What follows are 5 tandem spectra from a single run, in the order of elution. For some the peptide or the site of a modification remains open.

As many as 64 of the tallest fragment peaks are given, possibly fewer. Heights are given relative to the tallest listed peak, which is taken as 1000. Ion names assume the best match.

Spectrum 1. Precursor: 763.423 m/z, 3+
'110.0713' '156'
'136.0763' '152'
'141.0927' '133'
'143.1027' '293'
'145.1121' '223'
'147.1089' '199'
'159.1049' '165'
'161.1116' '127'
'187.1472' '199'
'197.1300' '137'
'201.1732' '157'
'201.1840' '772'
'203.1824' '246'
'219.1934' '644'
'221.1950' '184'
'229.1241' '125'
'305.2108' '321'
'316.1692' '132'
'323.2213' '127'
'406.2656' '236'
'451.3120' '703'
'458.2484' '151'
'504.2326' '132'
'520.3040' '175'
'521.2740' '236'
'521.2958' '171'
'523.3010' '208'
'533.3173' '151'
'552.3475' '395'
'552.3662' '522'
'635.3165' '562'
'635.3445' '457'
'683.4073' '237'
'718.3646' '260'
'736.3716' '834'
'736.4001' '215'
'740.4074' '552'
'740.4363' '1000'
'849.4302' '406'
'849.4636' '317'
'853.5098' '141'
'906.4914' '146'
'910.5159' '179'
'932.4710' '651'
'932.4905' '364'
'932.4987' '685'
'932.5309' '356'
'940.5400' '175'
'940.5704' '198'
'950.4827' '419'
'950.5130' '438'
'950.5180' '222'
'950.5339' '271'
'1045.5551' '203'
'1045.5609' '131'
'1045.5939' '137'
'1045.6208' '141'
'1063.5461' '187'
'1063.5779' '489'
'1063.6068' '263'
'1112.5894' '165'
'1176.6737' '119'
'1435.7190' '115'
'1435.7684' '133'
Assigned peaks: 740.4363 is y4, 736.3716 is b4, 451.3120 is y1, 932.4987 is b6-H2O, 552.3662 is y2, 950.5130 is b6, 305.2108 is whole tag, 849.4636 is b5, 1063.6068 is b7, 718.3646 is b4-H2O, 683.4073 is y3, 406.2656 is b1, 910.5159 is y6, 520.3040 is b2, 1112.5894 is y8, 853.5098 is y5, 1045.5939 is b7-H2O, 1435.7684 is b11, 1176.6737 is b8
Putative IDs:
* (itraq8)-TNN(deam)TLTIIDSGIGMTK(itraq8) 0.75
* (itraq8)-TN(deam)NTLTIIDSGIGMTK(itraq8) 0.20
The doubt is over which residue is modified.

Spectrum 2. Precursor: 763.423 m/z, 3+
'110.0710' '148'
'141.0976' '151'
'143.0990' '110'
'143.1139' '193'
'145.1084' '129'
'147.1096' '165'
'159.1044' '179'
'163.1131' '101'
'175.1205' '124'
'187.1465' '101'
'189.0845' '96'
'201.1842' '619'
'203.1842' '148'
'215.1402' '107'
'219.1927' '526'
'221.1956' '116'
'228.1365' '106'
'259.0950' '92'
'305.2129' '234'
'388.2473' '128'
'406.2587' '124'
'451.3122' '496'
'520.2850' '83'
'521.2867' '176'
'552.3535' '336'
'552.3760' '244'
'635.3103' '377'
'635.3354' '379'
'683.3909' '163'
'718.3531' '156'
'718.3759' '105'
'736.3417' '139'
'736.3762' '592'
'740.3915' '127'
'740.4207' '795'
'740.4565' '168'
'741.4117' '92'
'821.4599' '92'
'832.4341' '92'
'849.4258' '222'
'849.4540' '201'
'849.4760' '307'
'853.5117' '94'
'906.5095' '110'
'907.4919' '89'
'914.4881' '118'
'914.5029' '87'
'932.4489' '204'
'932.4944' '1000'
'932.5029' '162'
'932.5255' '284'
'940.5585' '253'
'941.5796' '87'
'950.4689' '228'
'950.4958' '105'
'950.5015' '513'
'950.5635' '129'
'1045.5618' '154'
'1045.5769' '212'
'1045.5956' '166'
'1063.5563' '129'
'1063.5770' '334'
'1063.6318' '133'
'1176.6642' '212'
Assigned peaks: 740.4207 is y4, 736.3762 is b4, 950.5015 is b6, 451.3122 is y1, 635.3354 is b3, 1063.5770 is b7, 552.3760 is y2, 305.2129 is whole tag, 1176.6642 is b8, 1045.5769 is b7-H2O, 849.4540 is b5, 521.2867 is b2, 683.3909 is y3, 932.5029 is b6-H2O, 406.2587 is b1, 718.3759 is b4-H2O, 853.5117 is y5, 821.4599 is a5, 832.4341 is b5-NH3
Putative IDs:
* (itraq8)-TN(deam)NTLTIIDSGIGMTK(itraq8) 0.90
* (itraq8)-TNN(deam)TLTIIDSGIGMTK(itraq8) 0.10
The doubt is over which residue is modified.
Residues whose order the peaks leave open: D9-G11

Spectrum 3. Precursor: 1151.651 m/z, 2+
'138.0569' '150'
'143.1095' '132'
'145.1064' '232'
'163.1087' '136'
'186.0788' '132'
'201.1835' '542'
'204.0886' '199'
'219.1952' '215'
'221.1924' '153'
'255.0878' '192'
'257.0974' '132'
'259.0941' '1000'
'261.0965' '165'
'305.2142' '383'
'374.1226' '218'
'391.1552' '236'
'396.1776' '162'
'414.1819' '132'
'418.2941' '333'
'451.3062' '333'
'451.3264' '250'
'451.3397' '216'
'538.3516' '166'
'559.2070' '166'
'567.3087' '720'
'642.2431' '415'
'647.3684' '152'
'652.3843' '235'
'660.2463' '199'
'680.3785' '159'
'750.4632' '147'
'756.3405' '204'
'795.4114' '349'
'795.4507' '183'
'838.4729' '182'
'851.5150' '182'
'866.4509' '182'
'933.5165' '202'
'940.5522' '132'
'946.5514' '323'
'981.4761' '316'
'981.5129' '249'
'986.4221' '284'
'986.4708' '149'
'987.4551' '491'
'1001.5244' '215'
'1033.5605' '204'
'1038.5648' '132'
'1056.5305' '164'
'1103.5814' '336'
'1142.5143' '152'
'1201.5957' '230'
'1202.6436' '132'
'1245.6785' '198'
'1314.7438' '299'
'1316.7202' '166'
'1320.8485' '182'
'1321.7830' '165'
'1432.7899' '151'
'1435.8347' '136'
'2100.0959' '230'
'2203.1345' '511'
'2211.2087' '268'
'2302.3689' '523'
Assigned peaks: 567.3087 is b2, 305.2142 is whole tag, 795.4114 is b4, 981.4761 is b6, 451.3264 is y1, 652.3843 is a3, 851.5150 is y5, 866.4509 is b5, 680.3785 is b3, 1432.7899 is b11-H2O, 750.4632 is y4, 1435.8347 is y11
Putative IDs:
* (itraq8)-FDIDAN(deam)GILSVTAIDK(itraq8) as its M+1 isotope 0.75
* another sequence or form 0.25

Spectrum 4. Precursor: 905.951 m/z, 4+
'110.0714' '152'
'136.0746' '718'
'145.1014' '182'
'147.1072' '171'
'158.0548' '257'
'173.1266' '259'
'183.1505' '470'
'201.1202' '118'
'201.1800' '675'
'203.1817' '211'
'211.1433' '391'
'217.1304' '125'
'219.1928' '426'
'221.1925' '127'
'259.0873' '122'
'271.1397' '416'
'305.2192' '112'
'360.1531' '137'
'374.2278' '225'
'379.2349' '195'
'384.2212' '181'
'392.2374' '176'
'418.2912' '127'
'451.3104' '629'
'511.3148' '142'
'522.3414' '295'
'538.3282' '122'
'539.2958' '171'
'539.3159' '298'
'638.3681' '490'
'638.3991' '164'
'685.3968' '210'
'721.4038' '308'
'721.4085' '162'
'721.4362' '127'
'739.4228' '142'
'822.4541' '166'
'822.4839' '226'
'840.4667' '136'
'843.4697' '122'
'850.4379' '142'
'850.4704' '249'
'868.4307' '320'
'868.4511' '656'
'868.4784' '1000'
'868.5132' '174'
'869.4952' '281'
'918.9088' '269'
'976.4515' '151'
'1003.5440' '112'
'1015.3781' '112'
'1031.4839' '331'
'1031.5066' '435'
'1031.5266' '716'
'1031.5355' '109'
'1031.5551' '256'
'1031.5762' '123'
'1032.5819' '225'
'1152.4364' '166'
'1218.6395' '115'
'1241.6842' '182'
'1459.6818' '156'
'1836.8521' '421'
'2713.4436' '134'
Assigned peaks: 868.4784 is b5, 136.0746 is imm(Y), 451.3104 is y1, 1836.8521 is y12, 539.3159 is b2, 850.4704 is b5-H2O, 822.4839 is y4, 1241.6842 is b8, 392.2374 is b1, 721.4085 is b4-H2O, 1459.6818 is y9-H2O, 110.0714 is imm(H), 976.4515 is y13 2+, 739.4228 is b4, 511.3148 is a2, 1003.5440 is a6, 1031.5355 is b6
Putative IDs:
* (itraq8)-SFVTEYPIVSIEDPFDQD(-h2o)DWEHYAK(itraq8) 0.10
* (itraq8)-SFVTEYPIVSIEDPFDQDD(-h2o)WEHYAK(itraq8) 0.10
* (itraq8)-SFVTEYPIVSIEDPFD(-h2o)QDDWEHYAK(itraq8) 0.10
* another sequence or form 0.70
The doubt is over which residue is modified.

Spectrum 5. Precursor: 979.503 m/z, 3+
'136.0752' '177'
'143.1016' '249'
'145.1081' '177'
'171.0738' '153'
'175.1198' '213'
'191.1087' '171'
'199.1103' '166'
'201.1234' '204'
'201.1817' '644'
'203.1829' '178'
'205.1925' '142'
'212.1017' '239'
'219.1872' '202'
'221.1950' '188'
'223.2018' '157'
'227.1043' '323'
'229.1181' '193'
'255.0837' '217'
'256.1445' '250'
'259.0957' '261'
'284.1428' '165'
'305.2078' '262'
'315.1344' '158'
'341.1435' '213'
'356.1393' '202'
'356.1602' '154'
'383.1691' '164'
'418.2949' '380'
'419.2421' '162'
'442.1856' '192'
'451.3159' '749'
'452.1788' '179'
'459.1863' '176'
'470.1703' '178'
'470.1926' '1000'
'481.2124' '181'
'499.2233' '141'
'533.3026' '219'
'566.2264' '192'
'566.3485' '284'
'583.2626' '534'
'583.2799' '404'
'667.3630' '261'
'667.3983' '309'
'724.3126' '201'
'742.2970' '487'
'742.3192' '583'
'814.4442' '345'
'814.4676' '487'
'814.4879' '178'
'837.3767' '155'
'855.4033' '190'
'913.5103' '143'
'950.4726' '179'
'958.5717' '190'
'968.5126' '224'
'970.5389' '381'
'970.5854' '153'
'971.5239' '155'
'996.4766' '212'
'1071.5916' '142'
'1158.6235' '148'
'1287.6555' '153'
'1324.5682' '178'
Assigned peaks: 470.1926 is b4, 451.3159 is y1, 814.4676 is y4, 583.2799 is b5, 970.5389 is y6, 667.3983 is y3, 566.3485 is y2, 212.1017 is b2, 341.1435 is b3, 452.1788 is b4-H2O, 1324.5682 is b13, 1287.6555 is y9, 1158.6235 is y8, 913.5103 is y5, 1071.5916 is y7, 499.2233 is internal PWGSA
Putative IDs:
* NPEEIPWGSAGADIIVESTGVFTDK(itraq8) 0.99
Residues whose order the peaks leave open: N1-P2, P6-D13, I14-V16

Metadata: The sample comes from Arachis hypogaea. Conditions of this sample: run type: fraction series; material: shell; extract: high-pH reversed-phase peptide fraction; itraq channels: mixed treatment conditions. Digestion protease: trypsin. The spectra were recorded on TripleTOF 5600.